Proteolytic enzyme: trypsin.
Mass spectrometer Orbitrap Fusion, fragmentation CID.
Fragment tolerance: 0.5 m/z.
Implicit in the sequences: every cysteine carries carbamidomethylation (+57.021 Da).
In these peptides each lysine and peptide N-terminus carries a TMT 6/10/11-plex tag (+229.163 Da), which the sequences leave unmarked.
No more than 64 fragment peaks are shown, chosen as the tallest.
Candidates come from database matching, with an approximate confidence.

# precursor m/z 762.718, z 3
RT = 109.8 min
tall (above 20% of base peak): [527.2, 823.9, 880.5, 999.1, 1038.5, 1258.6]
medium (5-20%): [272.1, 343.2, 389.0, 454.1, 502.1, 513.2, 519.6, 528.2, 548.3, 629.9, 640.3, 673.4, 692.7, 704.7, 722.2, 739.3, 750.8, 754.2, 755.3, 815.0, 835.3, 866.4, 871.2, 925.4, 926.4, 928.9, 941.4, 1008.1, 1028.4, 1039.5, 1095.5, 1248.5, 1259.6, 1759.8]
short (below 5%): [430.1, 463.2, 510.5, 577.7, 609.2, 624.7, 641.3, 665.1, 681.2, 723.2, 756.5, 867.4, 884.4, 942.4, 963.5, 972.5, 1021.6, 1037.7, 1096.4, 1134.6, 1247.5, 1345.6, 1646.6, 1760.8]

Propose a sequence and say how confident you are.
{"GPEPESVIGYSGEDLPSAPR": "high, 99%"}

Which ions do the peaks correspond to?
527.2 y5, 880.5 b15(2+), 999.1 b18-H2O(2+), 1038.5 b8, 823.9 b14(2+), 1258.6 b10, 673.4 b11(2+), 272.1 y2, 1008.1 b18(2+), 941.4 y9, 528.2 y5+i, 925.4 b7, 629.9 b10(2+), 548.3 b9(2+), 519.6 b8(2+), 1095.5 b9, 513.2 b3, 1248.5 y12, 1259.6 b10+i, 1039.5 b8+i, 928.9 b16(2+), 866.4 y8-H2O, 1028.4 y10, 640.3 y6, 755.3 y7, 1759.8 b15, 739.3 b5, 343.2 y3, 926.4 b7+i, 815.0 b14-H2O(2+), 942.4 y9+i, 972.5 b17(2+), 884.4 y8, 1760.8 b15+i, 430.1 y4, 1646.6 b14, 624.7 y12(2+), 1096.4 b9+i, 641.3 y6+i, 963.5 b17-H2O(2+), 681.2 y13(2+), 1345.6 b11

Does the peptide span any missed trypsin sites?
No missed cleavages.

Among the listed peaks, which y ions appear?
y2, y3, y4, y5, y6, y7, y8, y9, y10, y12 and y13.

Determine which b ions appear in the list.
b3, b5, b7, b8, b9, b10, b11, b14, b15, b16, b17 and b18.

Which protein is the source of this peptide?
Isoform 4 of Neurofascin (NFASC, O94856-4), residues 810 to 829.